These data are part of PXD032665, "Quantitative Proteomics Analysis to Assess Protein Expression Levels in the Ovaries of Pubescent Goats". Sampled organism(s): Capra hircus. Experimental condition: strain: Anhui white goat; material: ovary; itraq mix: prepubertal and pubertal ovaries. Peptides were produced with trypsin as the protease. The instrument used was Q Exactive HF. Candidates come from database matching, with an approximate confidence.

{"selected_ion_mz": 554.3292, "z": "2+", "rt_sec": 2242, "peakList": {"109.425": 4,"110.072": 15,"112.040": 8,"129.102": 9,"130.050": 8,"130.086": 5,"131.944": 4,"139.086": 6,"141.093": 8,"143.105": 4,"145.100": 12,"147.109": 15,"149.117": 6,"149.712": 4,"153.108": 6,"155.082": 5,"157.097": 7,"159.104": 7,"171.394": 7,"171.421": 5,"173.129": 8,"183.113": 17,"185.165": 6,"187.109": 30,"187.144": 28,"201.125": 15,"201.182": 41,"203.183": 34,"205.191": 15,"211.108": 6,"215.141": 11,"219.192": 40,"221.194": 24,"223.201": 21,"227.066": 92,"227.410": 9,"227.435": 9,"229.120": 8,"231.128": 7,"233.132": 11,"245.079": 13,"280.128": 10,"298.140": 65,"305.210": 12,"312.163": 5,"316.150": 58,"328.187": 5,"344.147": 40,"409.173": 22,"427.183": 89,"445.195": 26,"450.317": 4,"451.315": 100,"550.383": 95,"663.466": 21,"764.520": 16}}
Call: (+42.01)-SDVTIVK(+304.21) - secure, 99%
Calculated monoisotopic mass: 1106.6490 Da
Mass error: -4.6 ppm
Intensity explained: 55%
Backbone bonds with an ion: 6 of 6
Measured neutral mass: 1106.644 Da
What each peak is:
y(1)	451.315
y(2)	550.383
b(2)-18	227.066
b(4)-18	427.183
a(3)	316.150
b(3)	344.147
internal TI-28	187.144
b(4)	445.195
y(3)	663.466
internal VT-18	183.113
y(4)	764.520
internal VT	201.125
b(2)	245.079
internal TI	215.141
internal VT-28	173.129
b(1)	130.050